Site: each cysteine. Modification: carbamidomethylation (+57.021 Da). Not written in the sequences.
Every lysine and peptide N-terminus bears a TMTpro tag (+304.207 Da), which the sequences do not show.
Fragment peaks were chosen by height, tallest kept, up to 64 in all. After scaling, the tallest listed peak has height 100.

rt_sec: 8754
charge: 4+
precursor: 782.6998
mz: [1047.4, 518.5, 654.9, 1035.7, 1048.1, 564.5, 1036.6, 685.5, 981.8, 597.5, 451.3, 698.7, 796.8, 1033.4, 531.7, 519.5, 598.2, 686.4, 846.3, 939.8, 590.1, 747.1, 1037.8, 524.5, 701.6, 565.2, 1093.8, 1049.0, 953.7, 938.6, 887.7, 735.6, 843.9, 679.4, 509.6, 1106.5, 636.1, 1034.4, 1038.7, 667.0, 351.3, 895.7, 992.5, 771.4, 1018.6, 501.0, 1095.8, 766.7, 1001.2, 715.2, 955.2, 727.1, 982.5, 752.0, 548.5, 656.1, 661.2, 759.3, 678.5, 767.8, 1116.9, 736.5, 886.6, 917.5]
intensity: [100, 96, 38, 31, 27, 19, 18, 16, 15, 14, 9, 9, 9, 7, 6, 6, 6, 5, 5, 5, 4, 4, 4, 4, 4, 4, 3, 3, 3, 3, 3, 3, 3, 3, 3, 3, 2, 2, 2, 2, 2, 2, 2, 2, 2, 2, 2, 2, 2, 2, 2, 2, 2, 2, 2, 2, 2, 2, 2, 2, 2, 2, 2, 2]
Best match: KITINPGCVVVDGMPPGVSFK
Probability: 99%
Mods: only the fixed ones | Elemental formula: C123[13C]21H238N28[15N]6O37S2 | Theoretical neutral mass: 3126.7755 Da | Intensity explained: 57% | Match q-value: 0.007 | Taxon: Homo sapiens | Neutral mass: 3126.770 Da | Order not fixed by the main ion series: K1-G7, D12-G13, P16-V18, S19-F20
What each peak is: y(1) (451.3), y(7)++ (518.5), b(7)++ (667.0), y(3) (685.5), y(3) iso1 (686.4), b(8)++ (747.1), b(9)++ (796.8), b(11)++ (895.7), y(6) (938.6), b(13)++ (981.8), y(7)-NH3 (1018.6), y(7) (1035.7), y(7) iso1 (1036.6), b(14)++ (1047.4)

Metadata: Sample organism: Homo sapiens. Proteome integral solubility alteration (PISA) thermal stability assays were used to find proteins whose thermostability changes with calcium, across human cell lysate, yeast lysate and mouse mitochondria. In these runs, HEK293T lysates treated with EGTA, calcium, magnesium or calcium plus magnesium were heated over a 42-62 °C gradient, and the soluble fractions were TMTpro-multiplexed and fractionated. The sample: strain: HEK293T; material: cell lysate, soluble fraction after heating; treatment: thermal gradient 42-62 °C (PISA); fraction: 3. Digestion: trypsin. The spectra come from Orbitrap Eclipse, and fragmentation was by CID. Expect fragment mass errors of up to 0.5 m/z.